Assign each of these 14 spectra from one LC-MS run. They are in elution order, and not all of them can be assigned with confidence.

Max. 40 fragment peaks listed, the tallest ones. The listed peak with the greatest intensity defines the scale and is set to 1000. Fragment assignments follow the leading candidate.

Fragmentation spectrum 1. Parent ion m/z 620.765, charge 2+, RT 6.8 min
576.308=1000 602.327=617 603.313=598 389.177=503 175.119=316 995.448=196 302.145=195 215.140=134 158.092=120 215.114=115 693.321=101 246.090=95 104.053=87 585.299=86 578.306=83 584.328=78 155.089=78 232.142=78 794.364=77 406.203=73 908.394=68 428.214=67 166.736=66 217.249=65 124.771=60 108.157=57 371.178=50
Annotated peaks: 175.119 y1 | 693.321 y7 | 794.364 y8 | 908.394 y9 | 995.448 y10 | 246.090 b2 | 158.092 y1-NH3 | 389.177 y8-NH3++ | 104.053 imm. M
Proposed sequence: MNSNTSSTGGER - 90%
Protein: Uncharacterized protein (Amuc_1875, B2UN78)

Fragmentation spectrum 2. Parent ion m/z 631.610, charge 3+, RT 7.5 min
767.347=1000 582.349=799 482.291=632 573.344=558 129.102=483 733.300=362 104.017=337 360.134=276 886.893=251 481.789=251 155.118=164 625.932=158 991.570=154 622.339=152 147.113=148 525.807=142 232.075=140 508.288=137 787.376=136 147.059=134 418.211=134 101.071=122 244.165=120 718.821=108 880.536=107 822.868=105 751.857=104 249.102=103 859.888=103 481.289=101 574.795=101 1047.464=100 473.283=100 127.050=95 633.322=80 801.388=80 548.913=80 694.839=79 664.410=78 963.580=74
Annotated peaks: 147.113 y1 | 129.102 y1-H2O | 625.932 precursor-NH3+++
Proposed sequence: GCGCANDAASGKMEEGKHK - 60%

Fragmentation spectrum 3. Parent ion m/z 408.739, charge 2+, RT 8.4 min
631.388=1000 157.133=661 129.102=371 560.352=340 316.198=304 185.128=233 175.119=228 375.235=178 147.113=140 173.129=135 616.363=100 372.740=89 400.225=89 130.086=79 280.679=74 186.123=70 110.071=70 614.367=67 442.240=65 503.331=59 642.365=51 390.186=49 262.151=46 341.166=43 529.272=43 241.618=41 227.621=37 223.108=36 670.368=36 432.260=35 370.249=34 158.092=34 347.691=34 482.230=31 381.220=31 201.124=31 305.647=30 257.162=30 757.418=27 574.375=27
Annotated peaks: 175.119 y1 | 375.235 y3 | 442.240 b4 | 529.272 b5 | 158.092 y1-NH3 | 400.225 precursor-NH3++
Proposed sequence: RAVDSIR - 70%; else RGDLISR - 15%

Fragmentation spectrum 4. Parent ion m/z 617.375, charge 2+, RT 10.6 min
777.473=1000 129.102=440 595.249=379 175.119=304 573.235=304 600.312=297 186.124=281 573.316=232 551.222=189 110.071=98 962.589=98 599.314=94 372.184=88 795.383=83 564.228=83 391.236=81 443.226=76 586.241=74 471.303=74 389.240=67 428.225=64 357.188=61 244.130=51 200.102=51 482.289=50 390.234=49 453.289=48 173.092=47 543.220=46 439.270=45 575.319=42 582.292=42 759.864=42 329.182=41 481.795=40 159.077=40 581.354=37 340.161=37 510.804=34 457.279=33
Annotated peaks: 175.119 y1 | 482.289 y4 | 581.354 y5 | 777.473 y7 | 389.240 y7++ | 453.289 y8++ | 962.589 y9 | 481.795 y9++ | 159.077 b2 | 329.182 b4 | 457.279 b5 | 439.270 b5-H2O | 110.071 imm. H
Proposed sequence: TGLGKPVVHAVR - 99%
Protein: ABC transporter related (Amuc_1760, B2UMM2)

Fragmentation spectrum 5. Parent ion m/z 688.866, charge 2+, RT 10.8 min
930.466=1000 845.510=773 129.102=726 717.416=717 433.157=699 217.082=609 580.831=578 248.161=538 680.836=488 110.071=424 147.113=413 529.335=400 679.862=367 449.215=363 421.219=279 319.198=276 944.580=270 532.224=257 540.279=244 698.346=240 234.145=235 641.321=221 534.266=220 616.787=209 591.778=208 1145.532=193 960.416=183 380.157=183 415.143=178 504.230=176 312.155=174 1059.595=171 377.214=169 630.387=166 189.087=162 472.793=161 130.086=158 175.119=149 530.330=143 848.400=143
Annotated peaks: 147.113 y1 | 248.161 y2 | 319.198 y3 | 529.335 y5 | 630.387 y6 | 717.416 y7 | 845.510 y8 | 944.580 y9 | 472.793 y9++ | 580.831 y11++ | 217.082 b2 | 433.157 b4 | 532.224 b5 | 848.400 b8 | 129.102 y1-H2O | 130.086 y1-NH3 | 415.143 b4-H2O | 189.087 a2 | 504.230 a5 | 679.862 precursor-H2O++
Proposed sequence: TDTDVKSTPLATK - 99%
Protein: Aminomethyltransferase (gcvT, B2UNH2)

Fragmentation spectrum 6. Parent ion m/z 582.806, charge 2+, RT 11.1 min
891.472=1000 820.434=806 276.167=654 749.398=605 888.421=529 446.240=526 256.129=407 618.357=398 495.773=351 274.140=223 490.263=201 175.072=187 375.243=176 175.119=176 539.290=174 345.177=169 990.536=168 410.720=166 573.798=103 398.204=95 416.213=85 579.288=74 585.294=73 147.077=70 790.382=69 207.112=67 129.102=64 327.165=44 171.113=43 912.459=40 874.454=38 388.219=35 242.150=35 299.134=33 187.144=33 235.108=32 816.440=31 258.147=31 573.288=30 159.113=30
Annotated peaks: 175.119 y1 | 490.263 y4 | 618.357 y5 | 749.398 y6 | 820.434 y7 | 410.720 y7++ | 891.472 y8 | 446.240 y8++ | 990.536 y9 | 495.773 y9++ | 539.290 y10++ | 175.072 b2 | 274.140 b3 | 345.177 b4 | 416.213 b5 | 790.382 b8 | 256.129 b3-H2O | 327.165 b4-H2O | 398.204 b5-H2O | 147.077 a2 | 388.219 a5 | 573.798 precursor-H2O++ | 171.113 internal VA | 242.150 internal VAA | 258.147 internal SVA
Proposed sequence: SSVAAMKDTVR - 99%
Protein: Mammalian cell entry related domain protein (Amuc_0161, B2ULW1)

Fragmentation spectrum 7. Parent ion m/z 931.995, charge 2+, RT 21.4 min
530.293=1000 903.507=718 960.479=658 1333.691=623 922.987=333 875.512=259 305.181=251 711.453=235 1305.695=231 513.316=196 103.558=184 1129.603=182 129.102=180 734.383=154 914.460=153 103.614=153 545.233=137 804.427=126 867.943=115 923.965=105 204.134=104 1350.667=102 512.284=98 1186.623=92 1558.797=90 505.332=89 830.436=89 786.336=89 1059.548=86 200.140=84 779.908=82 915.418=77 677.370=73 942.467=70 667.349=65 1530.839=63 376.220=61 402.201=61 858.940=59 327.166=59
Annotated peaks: 204.134 y2 | 305.181 y3 | 376.220 y4 | 530.293 y6 | 677.370 y7 | 734.383 y8 | 960.479 y10 | 1059.548 y11 | 1350.667 y13 | 513.316 b4 | 903.507 b7 | 1129.603 b9 | 1186.623 b10 | 1333.691 b11 | 667.349 b11++ | 1558.797 b14 | 779.908 b14++ | 830.436 b15++ | 858.940 b16++ | 129.102 y1-H2O | 512.284 y6-H2O | 942.467 y10-H2O | 875.512 a7 | 1305.695 a11 | 922.987 precursor-H2O++ | 327.166 internal PGAT
Proposed sequence: LRKDYQVPEGFPGATGK - 99%
Protein: Sulfatase (Amuc_1033, B2UQX4)

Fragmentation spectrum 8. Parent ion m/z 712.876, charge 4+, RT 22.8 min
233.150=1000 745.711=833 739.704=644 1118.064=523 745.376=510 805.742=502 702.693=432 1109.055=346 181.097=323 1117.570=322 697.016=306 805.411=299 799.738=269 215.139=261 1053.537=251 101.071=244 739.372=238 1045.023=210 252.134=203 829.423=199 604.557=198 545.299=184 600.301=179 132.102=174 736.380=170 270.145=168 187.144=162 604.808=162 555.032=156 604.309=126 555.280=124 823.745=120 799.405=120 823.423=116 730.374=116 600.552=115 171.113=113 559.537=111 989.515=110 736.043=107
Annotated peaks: 132.102 y1 | 233.150 y2 | 604.808 y11++ | 829.423 y16++ | 989.515 b18++ | 1053.537 b19++ | 702.693 b19+++ | 1117.570 b20++ | 745.376 b20+++ | 215.139 y2-H2O | 1045.023 b19-NH3++ | 1109.055 b20-NH3++ | 101.071 a1 | 252.134 internal PTA-H2O | 270.145 internal PTA | 745.711 b20+++ isotope | 1118.064 b20++ isotope
Proposed sequence: QQMTKLKVYAGASHPHEAQQPTAITL - 90%
Protein: Large ribosomal subunit protein uL13 (rplM, B2URH4)

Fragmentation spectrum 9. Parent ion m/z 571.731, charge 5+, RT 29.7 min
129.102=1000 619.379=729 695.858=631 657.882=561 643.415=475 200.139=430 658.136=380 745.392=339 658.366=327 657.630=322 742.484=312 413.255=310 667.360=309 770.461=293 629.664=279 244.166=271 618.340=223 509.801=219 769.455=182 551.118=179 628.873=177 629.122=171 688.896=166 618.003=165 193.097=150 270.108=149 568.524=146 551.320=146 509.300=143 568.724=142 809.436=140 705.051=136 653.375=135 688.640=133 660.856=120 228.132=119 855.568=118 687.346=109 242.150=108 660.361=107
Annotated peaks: 244.166 y2 | 643.415 y6 | 742.484 y7 | 855.568 y8 | 619.379 y12++ | 413.255 y12+++ | 228.132 b2 | 695.858 b13++ | 745.392 b14++ | 809.436 b15++ | 629.664 b18+++ | 667.360 b19+++ | 705.051 b20+++ | 129.102 y1-H2O | 687.346 b13-NH3++ | 200.139 a2 | 242.150 internal IGA | 270.108 internal PGD
Proposed sequence: NLDHDGVIRIGAEVKPGDILVGKITPK - 90%
Protein: DNA-directed RNA polymerase subunit beta (rpoB, B2UQY2)

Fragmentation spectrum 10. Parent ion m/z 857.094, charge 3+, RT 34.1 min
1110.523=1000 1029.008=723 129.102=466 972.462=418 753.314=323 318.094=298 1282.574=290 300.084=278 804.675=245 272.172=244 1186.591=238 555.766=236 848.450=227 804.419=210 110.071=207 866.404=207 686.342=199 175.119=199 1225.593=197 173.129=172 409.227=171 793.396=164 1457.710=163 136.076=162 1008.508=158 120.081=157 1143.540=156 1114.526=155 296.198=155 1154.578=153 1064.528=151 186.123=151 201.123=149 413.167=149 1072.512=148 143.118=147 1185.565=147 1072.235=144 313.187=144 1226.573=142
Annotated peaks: 175.119 y1 | 1029.008 y17++ | 1143.540 y19++ | 143.118 a2 | 110.071 imm. H | 120.081 imm. F
Proposed sequence: GLINDPFMNHTFDINRGLHMAR - 60%

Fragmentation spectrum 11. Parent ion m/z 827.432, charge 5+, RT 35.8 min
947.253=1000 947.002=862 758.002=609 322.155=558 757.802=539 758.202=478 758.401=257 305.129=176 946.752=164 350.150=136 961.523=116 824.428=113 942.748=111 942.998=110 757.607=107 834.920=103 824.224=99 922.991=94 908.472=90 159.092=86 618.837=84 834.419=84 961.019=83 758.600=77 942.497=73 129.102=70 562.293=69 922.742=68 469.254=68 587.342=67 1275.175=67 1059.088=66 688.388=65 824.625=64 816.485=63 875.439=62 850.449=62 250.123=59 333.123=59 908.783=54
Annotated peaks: 587.342 y5 | 688.388 y6 | 816.485 y7 | 961.019 y16++ | 1059.088 y18++ | 757.607 y33^5 | 350.150 b2 | 129.102 y1-H2O | 834.920 b14-H2O++ | 322.155 a2 | 159.092 imm. W | 961.523 y16++ isotope
Proposed sequence: WYPGGGIYRHVWLTESNPVHIEHWGVFVKTPEITK - 60%

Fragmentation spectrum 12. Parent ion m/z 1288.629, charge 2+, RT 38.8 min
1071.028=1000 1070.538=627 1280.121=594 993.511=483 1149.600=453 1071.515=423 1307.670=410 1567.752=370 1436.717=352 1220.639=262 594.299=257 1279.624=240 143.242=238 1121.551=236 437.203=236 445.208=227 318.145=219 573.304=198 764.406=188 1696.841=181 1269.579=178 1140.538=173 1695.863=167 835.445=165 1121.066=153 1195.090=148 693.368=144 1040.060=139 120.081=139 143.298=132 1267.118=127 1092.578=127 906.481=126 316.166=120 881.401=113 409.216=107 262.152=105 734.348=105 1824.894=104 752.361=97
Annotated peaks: 262.152 y2 | 409.216 y3 | 594.299 y5 | 693.368 y6 | 764.406 y7 | 835.445 y8 | 906.481 y9 | 993.511 y10 | 1092.578 y11 | 1149.600 y12 | 1220.639 y13 | 1307.670 y14 | 1436.717 y15 | 1567.752 y16 | 1695.863 y17 | 1824.894 y18 | 1070.538 y21++ | 437.203 b4 | 752.361 b7 | 881.401 b8 | 1140.538 b10 | 1269.579 b11 | 318.145 b3-H2O | 734.348 b7-H2O | 1279.624 precursor-H2O++ | 1280.121 precursor-NH3++ | 316.166 internal PFA | 445.208 internal PFAE | 573.304 internal PFAEK | 120.081 imm. F
Proposed sequence: STFTPFAEKMESAGVSAAAVNAFSR - 99%
Protein: UTP--glucose-1-phosphate uridylyltransferase (Amuc_1741, B2UMK3)

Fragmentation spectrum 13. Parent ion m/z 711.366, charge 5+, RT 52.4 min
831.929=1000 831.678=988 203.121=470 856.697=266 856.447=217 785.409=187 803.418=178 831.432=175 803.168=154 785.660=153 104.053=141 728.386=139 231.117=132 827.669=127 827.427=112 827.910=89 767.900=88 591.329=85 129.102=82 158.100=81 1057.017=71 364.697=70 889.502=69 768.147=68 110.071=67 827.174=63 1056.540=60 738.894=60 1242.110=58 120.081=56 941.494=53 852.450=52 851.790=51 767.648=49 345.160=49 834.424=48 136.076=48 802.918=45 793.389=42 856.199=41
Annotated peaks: 591.329 y5 | 728.386 y6 | 364.697 y6++ | 231.117 b2 | 345.160 b3 | 203.121 a2 | 104.053 imm. M | 110.071 imm. H
Proposed sequence: MVNAADLIGREVESLRQESNELEQIHMALTR - 60%

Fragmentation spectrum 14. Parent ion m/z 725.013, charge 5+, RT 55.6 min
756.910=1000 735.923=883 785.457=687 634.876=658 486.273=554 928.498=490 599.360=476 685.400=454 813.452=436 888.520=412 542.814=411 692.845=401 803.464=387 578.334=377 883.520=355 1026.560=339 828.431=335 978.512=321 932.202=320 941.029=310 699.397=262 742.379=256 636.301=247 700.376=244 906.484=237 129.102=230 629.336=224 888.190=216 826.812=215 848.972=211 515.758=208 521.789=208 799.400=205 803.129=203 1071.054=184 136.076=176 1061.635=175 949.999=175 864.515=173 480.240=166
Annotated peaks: 486.273 y9++ | 542.814 y10++ | 599.360 y11++ | 634.876 y12++ | 685.400 y13++ | 735.923 y14++ | 785.457 y15++ | 883.520 y17++ | 941.029 y18++ | 803.129 y22+++ | 826.812 y23+++ | 864.515 y24+++ | 888.190 y25+++ | 629.336 b6 | 700.376 b7 | 828.431 b8 | 480.240 b9++ | 515.758 b10++ | 928.498 b17++ | 1026.560 b19++ | 803.464 y22+++ isotope | 888.520 y25+++ isotope
Proposed sequence: SRGQSLAQMALAWVLKDPVVTTALIGASRPSQIR - 90%
Protein: Aldo/keto reductase (Amuc_1527, B2ULG1)

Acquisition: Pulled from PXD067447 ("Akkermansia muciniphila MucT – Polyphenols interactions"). This sample is of Akkermansia muciniphila ATCC BAA-835 origin. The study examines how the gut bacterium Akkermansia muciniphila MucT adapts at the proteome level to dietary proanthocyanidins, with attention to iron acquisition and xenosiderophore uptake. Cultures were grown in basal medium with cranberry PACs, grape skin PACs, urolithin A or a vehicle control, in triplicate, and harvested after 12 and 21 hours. Sample details: strain: MucT (ATCC BAA-835); material: cells; medium: basal medium; treatment: vehicle control; time: 12 h. The proteins were cleaved with trypsin. Instrument: Orbitrap Exploris 480; fragmentation: HCD.